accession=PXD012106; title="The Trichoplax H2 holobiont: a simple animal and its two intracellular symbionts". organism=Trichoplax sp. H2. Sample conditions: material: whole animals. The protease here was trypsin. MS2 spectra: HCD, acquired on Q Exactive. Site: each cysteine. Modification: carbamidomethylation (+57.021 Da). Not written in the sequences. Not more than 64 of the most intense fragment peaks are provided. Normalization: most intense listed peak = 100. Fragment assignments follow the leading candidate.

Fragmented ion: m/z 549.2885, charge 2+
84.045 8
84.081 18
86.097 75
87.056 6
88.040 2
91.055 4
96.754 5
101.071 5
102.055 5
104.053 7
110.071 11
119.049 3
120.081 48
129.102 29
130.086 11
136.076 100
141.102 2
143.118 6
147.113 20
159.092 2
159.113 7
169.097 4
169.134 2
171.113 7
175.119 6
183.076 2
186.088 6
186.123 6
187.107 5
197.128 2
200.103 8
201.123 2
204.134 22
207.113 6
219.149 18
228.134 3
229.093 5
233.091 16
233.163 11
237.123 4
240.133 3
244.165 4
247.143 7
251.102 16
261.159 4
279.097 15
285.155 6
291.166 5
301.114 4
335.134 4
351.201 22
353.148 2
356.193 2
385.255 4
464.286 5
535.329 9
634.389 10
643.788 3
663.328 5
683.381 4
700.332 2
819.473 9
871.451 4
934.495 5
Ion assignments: {"147.113": "y1 +K", "204.134": "y2 +G", "351.201": "y3 +F", "464.286": "y4 +I", "535.329": "y5 +A", "634.389": "y6 +V", "819.473": "y8 +GQ", "934.495": "y9 +D", "279.097": "b2 +YD", "129.102": "y1-18", "130.086": "y1-17", "186.123": "y2-18", "187.107": "y2-17", "251.102": "a2", "143.118": "int(VA-28)", "171.113": "int(VA)", "186.088": "int(GQ)", "228.134": "int(QV)", "233.163": "int(IF-28)", "261.159": "int(IF)", "285.155": "int(GQV)", "301.114": "int(DGQ)", "356.193": "int(GQVA)", "84.045": "imm Q-17", "84.081": "imm K-17", "86.097": "imm L/I", "88.040": "imm D", "101.071": "imm Q", "120.081": "imm F", "136.076": "imm Y"}
Candidate: YDGQVAIFGK
Est. probability: 90%
Monoisotopic mass: 1096.5553 Da
Mass error: +6.5 ppm
Matched intensity: 74%
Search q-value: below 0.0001
Protein: E1 ubiquitin-activating enzyme (TRIADDRAFT_25768, B3RWM5)
Protein positions: 408-417